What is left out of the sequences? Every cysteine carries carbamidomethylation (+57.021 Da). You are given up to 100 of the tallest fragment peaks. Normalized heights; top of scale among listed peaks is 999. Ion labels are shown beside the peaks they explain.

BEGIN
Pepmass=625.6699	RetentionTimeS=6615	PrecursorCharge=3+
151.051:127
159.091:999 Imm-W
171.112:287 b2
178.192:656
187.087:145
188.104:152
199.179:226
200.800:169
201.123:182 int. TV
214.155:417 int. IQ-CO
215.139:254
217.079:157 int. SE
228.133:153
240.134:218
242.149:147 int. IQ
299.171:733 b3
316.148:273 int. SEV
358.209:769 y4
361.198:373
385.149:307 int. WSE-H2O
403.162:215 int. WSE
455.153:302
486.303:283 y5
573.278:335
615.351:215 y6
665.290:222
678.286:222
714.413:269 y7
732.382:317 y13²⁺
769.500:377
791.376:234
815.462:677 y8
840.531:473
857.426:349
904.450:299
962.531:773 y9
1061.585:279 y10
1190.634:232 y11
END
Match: GIQIWSEVFTVEKPGGK (confident, 99%)
Monoisotopic mass: 1873.9938 Da
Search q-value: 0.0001
Organism: Homo sapiens
Observed mass: 1873.988 Da
Termini: one end was not made by the enzyme

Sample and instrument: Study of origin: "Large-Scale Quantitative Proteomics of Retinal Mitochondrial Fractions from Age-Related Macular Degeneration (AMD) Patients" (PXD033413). The origin of the sample is Homo sapiens. The protease used was trypsin. Run on Orbitrap Fusion Lumos.